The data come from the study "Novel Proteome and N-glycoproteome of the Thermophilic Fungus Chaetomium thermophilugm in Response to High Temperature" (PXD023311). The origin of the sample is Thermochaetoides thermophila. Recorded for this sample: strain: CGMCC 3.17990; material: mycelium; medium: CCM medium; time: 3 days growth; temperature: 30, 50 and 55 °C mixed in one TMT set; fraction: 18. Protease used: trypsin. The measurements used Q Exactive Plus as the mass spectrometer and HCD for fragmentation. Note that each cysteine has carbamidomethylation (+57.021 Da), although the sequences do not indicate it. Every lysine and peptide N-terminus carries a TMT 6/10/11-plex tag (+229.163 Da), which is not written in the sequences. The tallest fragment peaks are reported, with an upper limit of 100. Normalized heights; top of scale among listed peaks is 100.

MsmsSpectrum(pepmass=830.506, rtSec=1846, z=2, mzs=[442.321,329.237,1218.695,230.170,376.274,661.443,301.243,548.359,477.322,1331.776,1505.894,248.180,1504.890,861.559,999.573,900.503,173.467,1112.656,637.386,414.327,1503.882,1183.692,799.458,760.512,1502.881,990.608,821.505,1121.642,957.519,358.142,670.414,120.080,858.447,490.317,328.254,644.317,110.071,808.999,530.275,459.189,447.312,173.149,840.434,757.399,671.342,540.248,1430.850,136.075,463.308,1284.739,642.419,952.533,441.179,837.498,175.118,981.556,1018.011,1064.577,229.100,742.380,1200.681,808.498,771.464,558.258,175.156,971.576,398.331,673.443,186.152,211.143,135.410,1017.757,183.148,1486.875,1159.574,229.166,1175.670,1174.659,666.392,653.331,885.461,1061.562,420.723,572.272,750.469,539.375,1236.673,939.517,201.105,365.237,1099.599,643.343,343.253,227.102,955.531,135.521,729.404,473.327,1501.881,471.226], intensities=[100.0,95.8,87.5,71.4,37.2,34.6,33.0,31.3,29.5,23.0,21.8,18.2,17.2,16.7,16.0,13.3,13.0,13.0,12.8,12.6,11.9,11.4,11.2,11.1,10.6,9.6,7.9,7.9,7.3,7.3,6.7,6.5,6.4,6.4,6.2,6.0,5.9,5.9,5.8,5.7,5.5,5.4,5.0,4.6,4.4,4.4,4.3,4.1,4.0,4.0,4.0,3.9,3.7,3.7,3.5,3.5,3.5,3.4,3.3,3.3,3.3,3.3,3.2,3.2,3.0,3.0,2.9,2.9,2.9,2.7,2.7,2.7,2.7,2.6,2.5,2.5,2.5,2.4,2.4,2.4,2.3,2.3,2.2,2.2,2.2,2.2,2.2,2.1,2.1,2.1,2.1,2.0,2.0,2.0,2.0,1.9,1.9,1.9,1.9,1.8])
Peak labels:
ion	m/z
y1	376.274
y2	477.322
y3	548.359
y4	661.443
y5	760.512
y6	861.559
y7	990.608
y8	1121.642
y9	1218.695
y10	1331.776
y10(2+)	666.392
b1	329.237
b2	442.321
b3	539.375
b4	670.414
b5	799.458
b6	900.503
b7	999.573
b8	1112.656
b9	1183.692
b10	1284.739
y9-H2O	1200.681
b7-H2O	981.556
a1	301.243
a2	414.327
a4	642.419
a5	771.464
a7	971.576
parent-H2O(2+)	821.505
internal LP-CO	183.148
internal PM-CO	201.105
internal LP	211.143
internal PM	229.100
internal PME	358.142
internal PMET	459.189
internal LPME	471.226
internal PMETV	558.258
internal PMETVL	671.342
whole tag	230.170
Likeliest peptide: VLPMETVLATK (secure, 99%)
PTMs: only the fixed ones
Elemental formula: C70[13C]8H136N14[15N]2O20S
Explained intensity: 71%
Cleavages seen: 10 of 10
From protein: leucine--tRNA ligase (CTHT_0015400, G0S1Z5)
Precursor neutral mass: 1658.997 Da
Order taken from the database: none